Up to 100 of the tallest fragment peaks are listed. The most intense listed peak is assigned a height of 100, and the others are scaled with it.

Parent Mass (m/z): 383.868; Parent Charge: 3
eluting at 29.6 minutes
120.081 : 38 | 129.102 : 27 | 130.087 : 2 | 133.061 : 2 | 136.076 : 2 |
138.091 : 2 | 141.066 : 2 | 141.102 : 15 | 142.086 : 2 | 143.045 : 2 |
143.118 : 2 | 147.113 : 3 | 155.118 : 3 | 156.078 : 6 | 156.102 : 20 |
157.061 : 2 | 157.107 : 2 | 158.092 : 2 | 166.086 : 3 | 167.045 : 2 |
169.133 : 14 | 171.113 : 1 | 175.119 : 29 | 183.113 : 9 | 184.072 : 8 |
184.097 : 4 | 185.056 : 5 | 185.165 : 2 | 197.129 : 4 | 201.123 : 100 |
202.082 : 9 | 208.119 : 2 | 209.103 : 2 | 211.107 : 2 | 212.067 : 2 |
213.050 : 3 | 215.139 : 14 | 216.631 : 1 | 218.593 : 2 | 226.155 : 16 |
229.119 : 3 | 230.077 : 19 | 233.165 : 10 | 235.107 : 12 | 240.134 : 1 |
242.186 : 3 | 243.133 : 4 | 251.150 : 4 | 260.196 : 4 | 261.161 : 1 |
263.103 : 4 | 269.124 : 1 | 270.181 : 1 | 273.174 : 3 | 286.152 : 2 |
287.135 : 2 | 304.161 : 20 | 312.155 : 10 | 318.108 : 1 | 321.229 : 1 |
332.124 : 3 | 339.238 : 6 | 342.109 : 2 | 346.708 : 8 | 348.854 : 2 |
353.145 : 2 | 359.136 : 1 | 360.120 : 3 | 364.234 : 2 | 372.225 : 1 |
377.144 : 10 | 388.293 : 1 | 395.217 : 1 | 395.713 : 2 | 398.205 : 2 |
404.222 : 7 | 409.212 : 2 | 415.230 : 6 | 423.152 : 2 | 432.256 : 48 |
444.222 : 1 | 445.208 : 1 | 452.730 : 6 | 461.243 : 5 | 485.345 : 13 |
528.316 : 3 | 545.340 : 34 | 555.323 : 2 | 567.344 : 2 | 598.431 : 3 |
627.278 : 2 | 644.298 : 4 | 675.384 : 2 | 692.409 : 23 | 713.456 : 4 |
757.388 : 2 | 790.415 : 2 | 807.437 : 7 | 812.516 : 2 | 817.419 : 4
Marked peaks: 175.119 is y1 +R, 304.161 is y2 +E, 432.256 is y3 +K, 216.631 is y3++, 545.340 is y4 +I, 273.174 is y4++, 692.409 is y5 +F, 346.708 is y5++, 807.437 is y6 +D, 404.222 is y6++, 461.243 is y7++ +N, 229.119 is b2 +DI, 157.107 is y1-H2O, 158.092 is y1-NH3, 286.152 is y2-H2O, 287.135 is y2-NH3, 415.230 is y3-NH3, 208.119 is y3-NH3++, 528.316 is y4-NH3, 675.384 is y5-NH3, 790.415 is y6-NH3, 395.217 is y6-H2O++, 452.730 is y7-NH3++, 211.107 is b2-H2O, 201.123 is a2, 202.082 is int(ND-CO), 230.077 is int(ND), 233.165 is int(FI-CO), 235.107 is int(DF-CO), 242.186 is int(IK), 261.161 is int(FI), 263.103 is int(DF), 377.144 is int(NDF), 120.081 is F immonium
Top candidate: DINDFIKER
Confidence: 99%
Modified residues: none
Chemical formula: C50H80N14O17
Bond coverage: 7 of 8
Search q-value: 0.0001
Precursor neutral mass: 1148.582 Da
Specificity: one end was not made by the enzyme

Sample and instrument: Live conidia washed in ammonium bicarbonate, shaved with trypsin for 5 min, filtered and dried; secreted proteins purified by C4 SPE and digested. Nano-RSLC C18 reversed-phase, Q Exactive Plus/HF, positive mode, Top10 DDA with HCD. Sample conditions: organism: Alternaria alternata; material: resting conidia. Proteins were cut into peptides with trypsin.